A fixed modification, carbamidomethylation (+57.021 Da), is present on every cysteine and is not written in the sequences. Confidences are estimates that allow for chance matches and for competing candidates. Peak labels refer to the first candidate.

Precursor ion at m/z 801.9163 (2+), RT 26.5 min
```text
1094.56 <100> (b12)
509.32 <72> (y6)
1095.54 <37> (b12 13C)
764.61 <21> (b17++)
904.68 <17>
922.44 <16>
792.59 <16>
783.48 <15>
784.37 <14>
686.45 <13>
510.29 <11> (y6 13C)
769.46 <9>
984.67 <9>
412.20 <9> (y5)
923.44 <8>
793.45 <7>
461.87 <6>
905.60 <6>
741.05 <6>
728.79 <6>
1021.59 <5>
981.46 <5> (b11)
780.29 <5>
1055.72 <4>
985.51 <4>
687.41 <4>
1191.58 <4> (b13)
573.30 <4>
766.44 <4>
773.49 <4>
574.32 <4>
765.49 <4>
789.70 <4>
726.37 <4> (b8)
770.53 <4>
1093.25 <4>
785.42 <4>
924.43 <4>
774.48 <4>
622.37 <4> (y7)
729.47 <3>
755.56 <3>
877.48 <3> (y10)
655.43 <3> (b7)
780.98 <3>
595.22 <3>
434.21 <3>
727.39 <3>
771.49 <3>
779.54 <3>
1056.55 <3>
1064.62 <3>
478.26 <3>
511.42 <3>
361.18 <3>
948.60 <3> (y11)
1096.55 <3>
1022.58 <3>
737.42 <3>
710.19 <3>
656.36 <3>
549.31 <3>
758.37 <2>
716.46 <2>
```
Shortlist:
1. ARPAGSDAPSALPPPAAG (confidence 99%)
Calculated mass: 1601.8162 Da
Precursor mass error: +1.2 ppm
Intensity explained: 50%
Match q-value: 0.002
Precursor neutral mass: 1601.818 Da
Termini: one end was not made by the enzyme
Order taken from the database: A1-D7, P9-A11, P14-A17

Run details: Recorded for this sample: run type: standard; material: synthetic tryptic peptide pool. How were the spectra acquired? On Orbitrap Fusion ETD, using CID. Expect fragment mass errors of up to 0.5 m/z. Sample: chemically synthesised peptides.